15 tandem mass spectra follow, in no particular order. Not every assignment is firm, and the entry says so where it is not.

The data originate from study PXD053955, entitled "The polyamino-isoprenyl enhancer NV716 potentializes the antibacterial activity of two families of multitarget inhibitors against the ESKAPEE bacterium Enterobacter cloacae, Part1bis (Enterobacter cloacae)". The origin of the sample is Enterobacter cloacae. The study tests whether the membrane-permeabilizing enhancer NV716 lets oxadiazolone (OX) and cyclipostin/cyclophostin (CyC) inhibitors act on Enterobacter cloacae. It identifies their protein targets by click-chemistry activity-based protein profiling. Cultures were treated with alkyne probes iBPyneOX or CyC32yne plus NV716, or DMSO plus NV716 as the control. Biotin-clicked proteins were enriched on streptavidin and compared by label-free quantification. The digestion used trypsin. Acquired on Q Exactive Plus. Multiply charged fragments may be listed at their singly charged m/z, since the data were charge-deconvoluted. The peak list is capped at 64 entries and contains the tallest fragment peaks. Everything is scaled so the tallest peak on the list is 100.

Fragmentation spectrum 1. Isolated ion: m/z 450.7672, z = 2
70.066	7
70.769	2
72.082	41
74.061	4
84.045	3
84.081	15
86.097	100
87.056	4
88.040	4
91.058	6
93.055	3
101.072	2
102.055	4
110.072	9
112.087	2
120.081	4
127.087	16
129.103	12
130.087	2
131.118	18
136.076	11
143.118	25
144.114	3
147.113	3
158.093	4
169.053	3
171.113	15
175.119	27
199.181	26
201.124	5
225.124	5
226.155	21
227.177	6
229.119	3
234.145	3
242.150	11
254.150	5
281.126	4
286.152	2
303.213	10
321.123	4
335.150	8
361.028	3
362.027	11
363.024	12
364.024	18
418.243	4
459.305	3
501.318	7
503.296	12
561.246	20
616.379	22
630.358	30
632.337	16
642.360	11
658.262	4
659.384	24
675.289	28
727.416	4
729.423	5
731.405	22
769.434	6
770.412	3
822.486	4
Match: unassigned

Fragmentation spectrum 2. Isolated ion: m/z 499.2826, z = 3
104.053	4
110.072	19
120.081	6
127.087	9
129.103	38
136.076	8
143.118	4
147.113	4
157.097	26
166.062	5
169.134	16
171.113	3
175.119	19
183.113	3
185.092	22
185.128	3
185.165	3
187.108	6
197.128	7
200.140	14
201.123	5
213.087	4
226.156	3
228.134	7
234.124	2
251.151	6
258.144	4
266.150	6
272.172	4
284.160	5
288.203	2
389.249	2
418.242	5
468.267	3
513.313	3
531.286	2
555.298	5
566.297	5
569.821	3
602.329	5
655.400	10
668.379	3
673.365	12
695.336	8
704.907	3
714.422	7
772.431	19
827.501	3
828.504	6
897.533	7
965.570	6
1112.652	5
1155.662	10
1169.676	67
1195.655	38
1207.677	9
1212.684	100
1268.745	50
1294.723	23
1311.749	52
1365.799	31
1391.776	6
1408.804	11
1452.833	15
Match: unknown

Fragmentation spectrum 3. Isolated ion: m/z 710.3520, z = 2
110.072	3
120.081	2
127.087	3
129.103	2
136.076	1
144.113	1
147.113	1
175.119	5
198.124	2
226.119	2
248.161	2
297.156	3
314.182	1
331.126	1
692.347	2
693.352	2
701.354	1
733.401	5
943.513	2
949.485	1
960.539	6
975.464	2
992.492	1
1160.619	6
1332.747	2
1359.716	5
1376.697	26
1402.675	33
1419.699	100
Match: [Carbamyl]-SEAEARPSNFIR (prob. 0.40)
Peak labels:
* 175.12 = y1+
* 733.40 = y6+
* 960.54 = y8+
* 1160.62 = y10+
* 331.13 = b3+
* 943.51 = y8-NH3+
* 701.35 = p-H2O++
* 1419.70 = p+
* 120.08 = F immonium

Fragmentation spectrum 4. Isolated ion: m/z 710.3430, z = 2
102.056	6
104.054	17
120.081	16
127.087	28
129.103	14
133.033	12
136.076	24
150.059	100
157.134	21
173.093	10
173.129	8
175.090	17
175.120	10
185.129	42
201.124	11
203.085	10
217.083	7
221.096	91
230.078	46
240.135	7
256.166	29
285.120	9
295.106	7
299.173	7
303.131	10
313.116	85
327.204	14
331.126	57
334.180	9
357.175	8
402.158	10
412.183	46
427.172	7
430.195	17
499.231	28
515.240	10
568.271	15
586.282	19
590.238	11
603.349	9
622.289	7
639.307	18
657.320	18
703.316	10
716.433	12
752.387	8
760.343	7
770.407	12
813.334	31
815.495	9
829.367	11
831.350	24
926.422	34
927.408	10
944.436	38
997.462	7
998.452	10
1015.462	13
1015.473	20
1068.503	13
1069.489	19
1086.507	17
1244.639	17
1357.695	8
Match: DNTVSEGQIAALAM (prob. 0.99)
Formula: C58H98N16O23S | Backbone bonds with an ion: 9 of 13 | Protein: Thymidine phosphorylase (deoA, A0A156Q694)
Peak labels:
* 150.06 = y1+
* 221.10 = y2+
* 334.18 = y3+
* 230.08 = b2+
* 331.13 = b3+
* 430.20 = b4+
* 831.35 = b8+
* 944.44 = b9+
* 1015.47 = b10+
* 1086.51 = b11+
* 203.09 = y2-H2O+
* 313.12 = b3-H2O+
* 412.18 = b4-H2O+
* 813.33 = b8-H2O+
* 926.42 = b9-H2O+
* 927.41 = b9-NH3+
* 997.46 = b10-H2O+
* 998.45 = b10-NH3+
* 1068.50 = b11-H2O+
* 1069.49 = b11-NH3+
* 303.13 = a3+
* 157.13 = internal IA-CO
* 173.13 = internal TV-CO
* 185.13 = internal IA
* 201.12 = internal TV
* 217.08 = internal SE
* 256.17 = internal IAA
* 299.17 = internal GQI
* 327.20 = internal AALA
* 102.06 = E immonium
* 104.05 = M immonium

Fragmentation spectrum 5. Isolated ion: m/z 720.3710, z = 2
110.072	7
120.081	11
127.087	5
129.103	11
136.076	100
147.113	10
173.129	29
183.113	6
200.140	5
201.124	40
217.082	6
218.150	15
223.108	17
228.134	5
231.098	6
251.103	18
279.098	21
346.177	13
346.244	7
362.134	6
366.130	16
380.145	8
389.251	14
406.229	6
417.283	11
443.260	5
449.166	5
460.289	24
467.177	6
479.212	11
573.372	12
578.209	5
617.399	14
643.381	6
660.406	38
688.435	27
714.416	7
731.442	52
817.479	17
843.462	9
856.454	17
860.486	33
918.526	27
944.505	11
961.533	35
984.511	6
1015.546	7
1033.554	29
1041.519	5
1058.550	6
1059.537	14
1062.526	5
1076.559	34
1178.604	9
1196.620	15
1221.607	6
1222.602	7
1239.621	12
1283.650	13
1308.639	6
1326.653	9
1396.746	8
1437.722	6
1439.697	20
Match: LSYDTEASIAK[Carbamyl]AK (prob. 0.90)
Formula: C62H102N16O23 | Backbone bonds with an ion: 12 of 12
Peak labels:
* 147.11 = y1+
* 218.15 = y2+
* 389.25 = y3+
* 460.29 = y4+
* 573.37 = y5+
* 660.41 = y6+
* 731.44 = y7+
* 860.49 = y8+
* 961.53 = y9+
* 1076.56 = y10+
* 1239.62 = y11+
* 1326.65 = y12+
* 201.12 = b2+
* 479.21 = b4+
* 1222.60 = b11+
* 129.10 = y1-H2O+
* 200.14 = y2-H2O+
* 443.26 = y4-NH3+
* 643.38 = y6-NH3+
* 714.42 = y7-NH3+
* 843.46 = y8-NH3+
* 944.51 = y9-NH3+
* 1058.55 = y10-H2O+
* 1059.54 = y10-NH3+
* 1221.61 = y11-H2O+
* 1308.64 = y12-H2O+
* 183.11 = b2-H2O+
* 346.18 = b3-H2O+
* 173.13 = a2+
* 217.08 = internal DT
* 223.11 = internal SY-CO
* 231.10 = internal TE
* 251.10 = internal SY
* 279.10 = internal YD
* 362.13 = internal YDT-H2O
* 366.13 = internal SYD
* 380.15 = internal YDT
* 467.18 = internal SYDT
* 136.08 = Y immonium

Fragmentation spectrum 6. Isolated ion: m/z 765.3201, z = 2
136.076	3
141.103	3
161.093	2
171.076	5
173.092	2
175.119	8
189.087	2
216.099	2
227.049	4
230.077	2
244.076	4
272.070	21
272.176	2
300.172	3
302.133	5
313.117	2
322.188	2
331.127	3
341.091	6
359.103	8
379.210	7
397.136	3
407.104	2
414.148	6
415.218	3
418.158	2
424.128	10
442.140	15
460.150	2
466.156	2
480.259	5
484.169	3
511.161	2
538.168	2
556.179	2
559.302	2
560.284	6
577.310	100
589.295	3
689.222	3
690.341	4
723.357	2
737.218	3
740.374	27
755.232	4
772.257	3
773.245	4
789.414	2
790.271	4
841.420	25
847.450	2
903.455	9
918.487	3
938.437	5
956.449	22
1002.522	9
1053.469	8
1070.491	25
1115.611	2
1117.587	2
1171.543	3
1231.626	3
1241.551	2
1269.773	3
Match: C[Carbamidomethyl]Q[Ammonia-loss]STNDTYPTGFR (prob. 0.75)
Peak labels:
* 175.12 = y1+
* 322.19 = y2+
* 379.21 = y3+
* 480.26 = y4+
* 577.31 = y5+
* 740.37 = y6+
* 841.42 = y7+
* 956.45 = y8+
* 1070.49 = y9+
* 1171.54 = y10+
* 272.07 = b2+
* 359.10 = b3+
* 460.15 = b4+
* 689.22 = b6+
* 790.27 = b7+
* 559.30 = y5-H2O+
* 560.28 = y5-NH3+
* 938.44 = y8-H2O+
* 1053.47 = y9-NH3+
* 1241.55 = y11-NH3+
* 341.09 = b3-H2O+
* 442.14 = b4-H2O+
* 556.18 = b5-H2O+
* 772.26 = b7-H2O+
* 773.25 = b7-NH3+
* 244.08 = a2+
* 161.09 = internal ST-CO
* 171.08 = internal ST-H2O
* 189.09 = internal ST
* 216.10 = internal TN
* 230.08 = internal ND
* 313.12 = internal TND-H2O
* 331.13 = internal TND
* 418.16 = internal STND
* 136.08 = Y immonium

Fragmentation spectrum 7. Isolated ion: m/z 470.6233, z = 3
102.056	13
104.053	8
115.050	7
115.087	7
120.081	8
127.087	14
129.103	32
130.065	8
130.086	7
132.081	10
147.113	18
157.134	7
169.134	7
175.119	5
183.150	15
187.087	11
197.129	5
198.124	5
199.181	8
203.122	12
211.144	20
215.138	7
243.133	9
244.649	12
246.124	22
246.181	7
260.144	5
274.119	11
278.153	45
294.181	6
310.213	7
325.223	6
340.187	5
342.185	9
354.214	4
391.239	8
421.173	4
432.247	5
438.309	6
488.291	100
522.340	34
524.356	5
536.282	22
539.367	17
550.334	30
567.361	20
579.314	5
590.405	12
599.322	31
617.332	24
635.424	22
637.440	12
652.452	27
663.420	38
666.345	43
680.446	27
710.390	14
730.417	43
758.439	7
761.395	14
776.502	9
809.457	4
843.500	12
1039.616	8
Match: K[Carbamyl]AKPVLLEPIMK (prob. 0.45); or KAK[Carbamyl]PVLLEPIMK (prob. 0.40)
Peak labels (top candidate):
* 147.11 = y1+
* 278.15 = y2+
* 391.24 = y3+
* 488.29 = y4+
* 244.65 = y4++
* 617.33 = y5+
* 730.42 = y6+
* 843.50 = y7+
* 1039.62 = y9+
* 567.36 = b5+
* 680.45 = b6+
* 129.10 = y1-H2O+
* 130.09 = y1-NH3+
* 260.14 = y2-H2O+
* 599.32 = y5-H2O+
* 354.21 = b3-NH3+
* 550.33 = b5-NH3+
* 663.42 = b6-NH3+
* 776.50 = b7-NH3+
* 539.37 = a5+
* 652.45 = a6+
* 169.13 = internal PV-CO
* 183.15 = internal PI-CO
* 197.13 = internal PV
* 211.14 = internal PI
* 215.14 = internal LE-CO
* 243.13 = internal LE
* 310.21 = internal PVL
* 325.22 = internal KPV
* 340.19 = internal LEP
* 342.19 = internal PIM
* 438.31 = internal KPVL
* 102.06 = E immonium
* 104.05 = M immonium

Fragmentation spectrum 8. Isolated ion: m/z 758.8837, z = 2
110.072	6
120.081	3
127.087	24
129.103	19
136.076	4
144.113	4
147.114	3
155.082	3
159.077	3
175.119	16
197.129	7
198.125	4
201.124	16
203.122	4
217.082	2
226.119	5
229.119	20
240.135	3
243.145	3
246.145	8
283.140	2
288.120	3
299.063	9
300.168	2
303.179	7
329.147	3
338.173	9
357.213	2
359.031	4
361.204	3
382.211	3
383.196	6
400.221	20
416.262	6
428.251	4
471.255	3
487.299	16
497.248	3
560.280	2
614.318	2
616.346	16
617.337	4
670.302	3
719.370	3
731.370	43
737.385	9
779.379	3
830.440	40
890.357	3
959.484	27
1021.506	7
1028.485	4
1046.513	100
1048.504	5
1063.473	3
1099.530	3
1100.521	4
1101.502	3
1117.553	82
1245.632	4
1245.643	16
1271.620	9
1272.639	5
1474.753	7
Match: VEK[Carbamyl]ASEVDEALQR (prob. 0.90)
Formula: C62H105N19O25 | Backbone bonds with an ion: 11 of 12 | Protein: Pyruvate dehydrogenase [ubiquinone] (poxB, A0A3R8ZYG0)
Peak labels:
* 175.12 = y1+
* 303.18 = y2+
* 416.26 = y3+
* 487.30 = y4+
* 616.35 = y5+
* 731.37 = y6+
* 830.44 = y7+
* 959.48 = y8+
* 1046.51 = y9+
* 1117.55 = y10+
* 229.12 = b2+
* 400.22 = b3+
* 471.26 = b4+
* 1101.50 = b10+
* 1099.53 = y10-H2O+
* 1100.52 = y10-NH3+
* 1271.62 = y11-NH3+
* 382.21 = b3-H2O+
* 383.20 = b3-NH3+
* 670.30 = b6-NH3+
* 201.12 = a2+
* 159.08 = internal AS
* 217.08 = internal SE
* 243.15 = internal K[Carbamyl]A
* 288.12 = internal ASE

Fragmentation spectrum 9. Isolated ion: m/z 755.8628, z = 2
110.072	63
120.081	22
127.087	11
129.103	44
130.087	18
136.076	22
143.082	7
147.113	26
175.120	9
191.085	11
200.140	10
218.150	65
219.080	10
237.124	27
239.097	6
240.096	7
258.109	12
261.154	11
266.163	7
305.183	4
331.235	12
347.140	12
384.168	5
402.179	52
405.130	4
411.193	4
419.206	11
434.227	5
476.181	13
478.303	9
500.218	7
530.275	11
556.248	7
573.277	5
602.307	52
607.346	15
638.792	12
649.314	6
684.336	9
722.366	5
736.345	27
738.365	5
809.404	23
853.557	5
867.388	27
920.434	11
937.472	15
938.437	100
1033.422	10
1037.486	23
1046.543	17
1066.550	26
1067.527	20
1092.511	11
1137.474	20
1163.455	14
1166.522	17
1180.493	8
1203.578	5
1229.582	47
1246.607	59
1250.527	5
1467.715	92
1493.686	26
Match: TYHK[Carbamyl]ESDEFIAK (prob. 0.90)
Formula: C67H99N17O23 | Backbone bonds with an ion: 10 of 11 | Protein: Triosephosphate isomerase (tpiA, Q9Z6B9)
Peak labels:
* 147.11 = y1+
* 218.15 = y2+
* 331.24 = y3+
* 478.30 = y4+
* 607.35 = y5+
* 722.37 = y6+
* 809.40 = y7+
* 1246.61 = y10+
* 402.18 = b3+
* 573.28 = b4+
* 1033.42 = b8+
* 1180.49 = b9+
* 129.10 = y1-H2O+
* 130.09 = y1-NH3+
* 200.14 = y2-H2O+
* 920.43 = y8-H2O+
* 1092.51 = y9-NH3+
* 1229.58 = y10-NH3+
* 384.17 = b3-H2O+
* 556.25 = b4-NH3+
* 1163.46 = b9-NH3+
* 237.12 = a2+
* 110.07 = H immonium
* 120.08 = F immonium
* 136.08 = Y immonium

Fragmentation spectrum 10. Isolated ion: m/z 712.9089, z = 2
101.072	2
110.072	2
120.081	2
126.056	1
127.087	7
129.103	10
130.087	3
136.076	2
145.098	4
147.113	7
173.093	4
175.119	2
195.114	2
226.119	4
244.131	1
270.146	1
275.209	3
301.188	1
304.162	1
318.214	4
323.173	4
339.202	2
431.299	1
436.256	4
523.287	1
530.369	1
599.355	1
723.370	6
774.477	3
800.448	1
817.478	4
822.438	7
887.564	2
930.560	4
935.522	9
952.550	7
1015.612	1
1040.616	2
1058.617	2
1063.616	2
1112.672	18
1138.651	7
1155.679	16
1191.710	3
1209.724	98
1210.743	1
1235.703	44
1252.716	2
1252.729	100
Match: TAPPQISAEVLK[Carbamyl]K (prob. 0.90)
Formula: C63H109N17O20 | Backbone bonds with an ion: 9 of 12
Peak labels:
* 147.11 = y1+
* 318.21 = y2+
* 431.30 = y3+
* 530.37 = y4+
* 817.48 = y7+
* 930.56 = y8+
* 1058.62 = y9+
* 1155.68 = y10+
* 1252.73 = y11+
* 173.09 = b2+
* 270.15 = b3+
* 129.10 = y1-H2O+
* 130.09 = y1-NH3+
* 301.19 = y2-NH3+
* 800.45 = y7-NH3+
* 1040.62 = y9-H2O+
* 1138.65 = y10-NH3+
* 1235.70 = y11-NH3+
* 145.10 = a2+
* 195.11 = internal PP
* 226.12 = internal PQ
* 323.17 = internal PPQ
* 339.20 = internal PQI
* 436.26 = internal PPQI
* 523.29 = internal PPQIS
* 101.07 = Q immonium

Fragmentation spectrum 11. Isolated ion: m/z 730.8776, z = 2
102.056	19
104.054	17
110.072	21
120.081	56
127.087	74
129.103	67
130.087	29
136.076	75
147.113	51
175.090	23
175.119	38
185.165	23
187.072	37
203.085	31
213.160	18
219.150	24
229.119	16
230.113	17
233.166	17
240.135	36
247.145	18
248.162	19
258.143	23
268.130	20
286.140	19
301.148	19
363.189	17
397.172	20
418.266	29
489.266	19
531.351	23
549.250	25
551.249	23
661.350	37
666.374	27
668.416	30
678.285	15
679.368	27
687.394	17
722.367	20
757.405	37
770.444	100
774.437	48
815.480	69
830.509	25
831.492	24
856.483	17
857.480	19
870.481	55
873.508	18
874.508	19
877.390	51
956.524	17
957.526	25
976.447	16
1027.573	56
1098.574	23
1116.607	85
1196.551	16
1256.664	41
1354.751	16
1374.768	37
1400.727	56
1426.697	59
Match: MAASAAWPALLNDK picked at isotope +2 (prob. 0.99)
Formula: C65H103N17O19S | Backbone bonds with an ion: 6 of 13
Peak labels:
* 147.11 = y1+
* 489.27 = y4+
* 770.44 = y7+
* 956.52 = y8+
* 1027.57 = y9+
* 1256.66 = y12+
* 203.09 = b2+
* 129.10 = y1-H2O+
* 130.09 = y1-NH3+
* 175.09 = a2+
* 104.05 = M immonium
* 957.53 = y8+ isotope

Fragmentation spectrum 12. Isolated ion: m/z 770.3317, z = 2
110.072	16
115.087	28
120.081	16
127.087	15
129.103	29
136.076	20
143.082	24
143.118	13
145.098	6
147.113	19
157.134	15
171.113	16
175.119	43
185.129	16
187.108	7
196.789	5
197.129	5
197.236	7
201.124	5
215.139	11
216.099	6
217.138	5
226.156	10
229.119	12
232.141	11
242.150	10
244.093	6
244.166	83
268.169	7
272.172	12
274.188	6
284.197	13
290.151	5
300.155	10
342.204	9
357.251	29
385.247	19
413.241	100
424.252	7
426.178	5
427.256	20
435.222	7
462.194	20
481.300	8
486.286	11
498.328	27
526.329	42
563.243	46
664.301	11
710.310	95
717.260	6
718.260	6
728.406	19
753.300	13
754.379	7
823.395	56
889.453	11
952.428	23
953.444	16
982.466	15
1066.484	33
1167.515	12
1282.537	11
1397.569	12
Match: AADDTNELFTGS[Formyl]DR (prob. 0.85)
Formula: C62H94N18O28 | Backbone bonds with an ion: 11 of 13 | Protein: Catalase-peroxidase (katG, A0A7H8UBD6)
Peak labels:
* 175.12 = y1+
* 290.15 = y2+
* 462.19 = y4+
* 563.24 = y5+
* 710.31 = y6+
* 823.40 = y7+
* 952.43 = y8+
* 1066.48 = y9+
* 1167.52 = y10+
* 1282.54 = y11+
* 1397.57 = y12+
* 143.08 = b2+
* 717.26 = b7+
* 115.09 = a2+
* 120.08 = F immonium

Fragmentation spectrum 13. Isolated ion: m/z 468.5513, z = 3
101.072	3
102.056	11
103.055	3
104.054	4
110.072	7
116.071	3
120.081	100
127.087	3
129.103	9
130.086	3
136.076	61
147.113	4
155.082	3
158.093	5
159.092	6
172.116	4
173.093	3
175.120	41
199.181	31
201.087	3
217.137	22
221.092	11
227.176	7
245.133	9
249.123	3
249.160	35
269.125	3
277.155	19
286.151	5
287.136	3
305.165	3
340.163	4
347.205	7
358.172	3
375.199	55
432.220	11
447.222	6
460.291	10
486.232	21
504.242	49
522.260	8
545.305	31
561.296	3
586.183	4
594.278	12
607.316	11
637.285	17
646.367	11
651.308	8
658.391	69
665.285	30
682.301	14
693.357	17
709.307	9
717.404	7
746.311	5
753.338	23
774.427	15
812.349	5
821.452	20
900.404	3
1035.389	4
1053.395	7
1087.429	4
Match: LITTGGDAFEAER + an aluminium ion in place of three protons (+23.958 Da) (site open) (prob. 0.90)
Peak labels:
* 175.12 = y1+
* 375.20 = y3+
* 504.24 = y4+
* 651.31 = y5+
* 227.18 = b2+
* 682.30 = b7+
* 753.34 = b8+
* 900.40 = b9+
* 158.09 = y1-NH3+
* 286.15 = y2-H2O+
* 287.14 = y2-NH3+
* 358.17 = y3-NH3+
* 486.23 = y4-H2O+
* 199.18 = a2+
* 102.06 = E immonium
* 120.08 = F immonium

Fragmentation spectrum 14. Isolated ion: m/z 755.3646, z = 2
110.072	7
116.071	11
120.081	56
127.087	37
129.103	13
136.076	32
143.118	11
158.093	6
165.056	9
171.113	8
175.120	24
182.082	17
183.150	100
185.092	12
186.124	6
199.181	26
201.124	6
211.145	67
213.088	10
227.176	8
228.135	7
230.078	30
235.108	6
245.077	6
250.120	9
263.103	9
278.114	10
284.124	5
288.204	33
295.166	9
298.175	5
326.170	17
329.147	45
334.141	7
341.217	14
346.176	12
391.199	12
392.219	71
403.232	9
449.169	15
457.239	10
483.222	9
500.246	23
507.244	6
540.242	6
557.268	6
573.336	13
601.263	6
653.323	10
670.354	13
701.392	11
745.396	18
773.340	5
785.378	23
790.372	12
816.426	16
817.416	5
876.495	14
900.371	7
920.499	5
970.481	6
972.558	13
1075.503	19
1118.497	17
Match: NDVK[Carbamyl]GIDFADPIY (prob. 0.90)
Formula: C68H100N16O23 | Backbone bonds with an ion: 10 of 12 | Protein: Immunity MXAN-0049 protein domain-containing protein (HWQ14_21720, A0A7H8UJQ1)
Peak labels:
* 182.08 = y1+
* 295.17 = y2+
* 392.22 = y3+
* 507.24 = y4+
* 230.08 = b2+
* 329.15 = b3+
* 500.25 = b4+
* 557.27 = b5+
* 670.35 = b6+
* 785.38 = b7+
* 483.22 = b4-NH3+
* 540.24 = b5-NH3+
* 653.32 = b6-NH3+
* 284.12 = internal ADP
* 326.17 = internal DPI
* 334.14 = internal DFA
* 449.17 = internal DFAD
* 457.24 = internal K[Carbamyl]GID
* 120.08 = F immonium
* 136.08 = Y immonium

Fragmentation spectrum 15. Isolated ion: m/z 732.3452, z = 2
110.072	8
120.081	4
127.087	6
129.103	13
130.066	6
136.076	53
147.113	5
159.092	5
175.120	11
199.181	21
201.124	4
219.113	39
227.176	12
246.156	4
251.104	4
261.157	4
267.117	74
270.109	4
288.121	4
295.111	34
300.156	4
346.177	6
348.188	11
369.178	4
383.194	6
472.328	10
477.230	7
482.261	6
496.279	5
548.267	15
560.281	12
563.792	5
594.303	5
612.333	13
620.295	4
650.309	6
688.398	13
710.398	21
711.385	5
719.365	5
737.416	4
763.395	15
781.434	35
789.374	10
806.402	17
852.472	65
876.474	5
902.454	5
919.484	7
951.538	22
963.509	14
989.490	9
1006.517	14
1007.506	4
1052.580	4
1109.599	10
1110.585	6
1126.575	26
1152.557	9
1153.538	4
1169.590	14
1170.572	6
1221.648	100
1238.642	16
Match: YMYSLSK[Carbamyl]AESNK (prob. 0.90)
Formula: C63H98N16O22S | Backbone bonds with an ion: 10 of 11 | Protein: DEAD/DEAH box helicase family protein (HWQ14_10605, A0A7H8UE78)
Peak labels:
* 147.11 = y1+
* 261.16 = y2+
* 348.19 = y3+
* 477.23 = y4+
* 548.27 = y5+
* 719.37 = y6+
* 806.40 = y7+
* 919.48 = y8+
* 1006.52 = y9+
* 1169.59 = y10+
* 295.11 = b2+
* 129.10 = y1-H2O+
* 789.37 = y7-NH3+
* 902.45 = y8-NH3+
* 989.49 = y9-NH3+
* 1152.56 = y10-NH3+
* 267.12 = a2+
* 270.11 = internal AES-H2O
* 288.12 = internal AES
* 136.08 = Y immonium